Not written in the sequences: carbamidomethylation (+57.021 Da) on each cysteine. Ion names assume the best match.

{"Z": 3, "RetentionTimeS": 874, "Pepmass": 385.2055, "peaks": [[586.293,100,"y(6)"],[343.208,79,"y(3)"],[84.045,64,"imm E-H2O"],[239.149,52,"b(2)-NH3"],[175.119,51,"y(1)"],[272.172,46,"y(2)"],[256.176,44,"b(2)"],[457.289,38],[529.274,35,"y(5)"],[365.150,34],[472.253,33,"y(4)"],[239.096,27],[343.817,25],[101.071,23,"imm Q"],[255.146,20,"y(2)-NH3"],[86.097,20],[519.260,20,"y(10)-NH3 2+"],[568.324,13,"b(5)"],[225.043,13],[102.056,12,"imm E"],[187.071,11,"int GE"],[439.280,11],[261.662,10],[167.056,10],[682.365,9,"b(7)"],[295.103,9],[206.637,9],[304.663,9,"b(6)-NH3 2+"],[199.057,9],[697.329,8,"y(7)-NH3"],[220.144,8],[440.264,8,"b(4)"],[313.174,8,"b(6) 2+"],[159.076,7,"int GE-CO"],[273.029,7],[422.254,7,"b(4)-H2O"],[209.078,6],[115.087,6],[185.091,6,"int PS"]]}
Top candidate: VRPSQGGEAPR
Estimated probability: 0.99
Calculated mass: 1152.6000 Da
Precursor error: -4.6 ppm
Explained intensity: 74%
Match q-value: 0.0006
Protein match: Fibronectin (FN1, P02751)
Organism: Homo sapiens
Measured neutral mass: 1152.595 Da
Order not fixed by the main ion series: V1-R2, P3-S4

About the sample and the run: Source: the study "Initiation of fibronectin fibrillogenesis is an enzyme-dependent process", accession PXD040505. The specimen is from Homo sapiens. The study asks whether fibronectin fibril formation starts with an enzyme-dependent step before force transmission, namely fibronectin oxidation by lysyl oxidase family members. Mass spectrometry was used to detect oxidation of lysine residues on fibronectin. Enzyme used for proteolysis: trypsin. Fragmentation by HCD.